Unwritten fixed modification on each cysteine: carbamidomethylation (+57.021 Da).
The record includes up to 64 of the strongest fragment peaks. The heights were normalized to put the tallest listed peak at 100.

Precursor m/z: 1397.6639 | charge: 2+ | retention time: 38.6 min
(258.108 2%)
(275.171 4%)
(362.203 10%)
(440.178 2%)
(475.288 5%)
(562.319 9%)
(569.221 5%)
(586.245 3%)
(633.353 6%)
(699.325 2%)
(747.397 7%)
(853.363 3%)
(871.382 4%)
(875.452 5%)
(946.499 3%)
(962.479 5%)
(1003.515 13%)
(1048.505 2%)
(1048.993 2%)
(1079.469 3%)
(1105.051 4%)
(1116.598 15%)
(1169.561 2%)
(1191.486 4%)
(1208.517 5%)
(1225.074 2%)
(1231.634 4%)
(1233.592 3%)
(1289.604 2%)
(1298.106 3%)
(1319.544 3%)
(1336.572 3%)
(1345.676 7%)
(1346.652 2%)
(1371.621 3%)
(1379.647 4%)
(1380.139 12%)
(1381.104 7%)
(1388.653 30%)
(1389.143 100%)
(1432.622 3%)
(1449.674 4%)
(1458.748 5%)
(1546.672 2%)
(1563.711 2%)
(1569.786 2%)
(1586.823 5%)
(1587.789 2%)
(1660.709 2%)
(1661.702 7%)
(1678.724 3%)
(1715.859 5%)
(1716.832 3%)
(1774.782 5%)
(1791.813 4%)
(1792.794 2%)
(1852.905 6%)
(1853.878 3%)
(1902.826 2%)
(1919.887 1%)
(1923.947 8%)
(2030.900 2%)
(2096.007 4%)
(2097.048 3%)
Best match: QAEQELGDAHEQLNDLGAQNASLSGAK (confidence 99%)
Modified residues: none; Theoretical neutral mass: 2793.3165 Da; Mass error: -1.2 ppm; Explained intensity: 89%; Backbone bonds with an ion: 22 of 26; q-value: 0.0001; Source protein: Myosin heavy chain, muscle (PSYICH_LOCUS1747, A0A9P0CBR1); Residues: 1698-1724; Precursor neutral mass: 2793.313 Da
Annotated peaks: internal EQ 258.11, y3 275.17, y4 362.20, b4-NH3 440.18, y5 475.29, y6 562.32, b5-NH3 569.22, b5 586.25, y7 633.35, b6 699.33, y8 747.40, b8-H2O 853.36, b8 871.38, y9 875.45, y10 946.50, y19++ 962.48, y11 1003.52, y21++ 1048.51, b10 1079.47, y22++ 1105.05, y12 1116.60, y23++ 1169.56, b11-NH3 1191.49, b11 1208.52, y24-NH3++ 1225.07, y13 1231.63, y24++ 1233.59, y25-NH3++ 1289.60, y25++ 1298.11, b12-NH3 1319.54, b12 1336.57, y14 1345.68, precursor-H2O++ 1388.65, precursor-NH3++ 1389.14, b13-NH3 1432.62, b13 1449.67, y15 1458.75, b14-NH3 1546.67, b14 1563.71, y16-NH3 1569.79, y16 1586.82, b15-H2O 1660.71, b15-NH3 1661.70, b15 1678.72, y17 1715.86, b16-NH3 1774.78, b16 1791.81, y18 1852.91, b18-NH3 1902.83, b18 1919.89, y19 1923.95, b19-NH3 2030.90, y21 2096.01

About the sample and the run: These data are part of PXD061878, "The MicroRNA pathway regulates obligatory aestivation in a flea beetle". This sample is of Psylliodes chrysocephalus origin. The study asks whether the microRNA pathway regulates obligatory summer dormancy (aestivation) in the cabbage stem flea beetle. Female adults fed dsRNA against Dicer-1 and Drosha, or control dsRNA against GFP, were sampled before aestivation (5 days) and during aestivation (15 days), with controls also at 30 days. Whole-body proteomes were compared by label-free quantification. Whole bodies of four females pooled, urea/thiourea extraction, chloroform/methanol precipitation, trypsin digestion in RapiGest, C18 StageTip cleanup; nano-LC reversed phase on Q Exactive HF, data-dependent top-10 HCD, label-free quantification in MaxQuant. Sample conditions: material: whole body, adult females (pool of 4). The peptides result from digestion with trypsin. Fragmentation = HCD.